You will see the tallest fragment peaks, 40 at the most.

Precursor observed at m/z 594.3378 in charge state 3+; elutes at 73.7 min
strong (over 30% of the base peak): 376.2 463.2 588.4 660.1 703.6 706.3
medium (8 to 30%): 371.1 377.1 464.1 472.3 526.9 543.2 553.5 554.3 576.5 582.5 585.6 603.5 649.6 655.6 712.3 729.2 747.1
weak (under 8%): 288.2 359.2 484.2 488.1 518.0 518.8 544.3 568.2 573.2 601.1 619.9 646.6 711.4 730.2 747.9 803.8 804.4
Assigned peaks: 288.2 (y2), 359.2 (y3), 472.3 (y4), 526.9 (b8^2+), 543.2 (b3), 588.4 (precursor-18^3+), 601.1 (y5), 619.9 (y11^2+), 655.6 (b10^2+), 712.3 (y6-17 or b11^2+), 729.2 (y6), 730.2 (y6 13C), 747.1 (b12^2+), 803.8 (b13^2+)
Candidates, best first: {"(tmt)-LAEPPSDIQEIALR": "strong"}
Molecular formula: C76[13C]4H134N19[15N]O25
Error: -1.0 ppm
Backbone bonds with an ion: 7 of 13
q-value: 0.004
Source protein: Nesprin-2 (Syne2, Q6ZWQ0)
Location: 6564-6577
Observed mass: 1779.992 Da
Order taken from the database: L1-E3, P4-I8

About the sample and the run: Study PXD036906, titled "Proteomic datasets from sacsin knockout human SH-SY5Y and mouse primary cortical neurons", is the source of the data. The material is from Mus musculus. Protein cleavage by trypsin. Ion dissociation was performed by CID. MS2 resolution: low (0.5 m/z tolerance).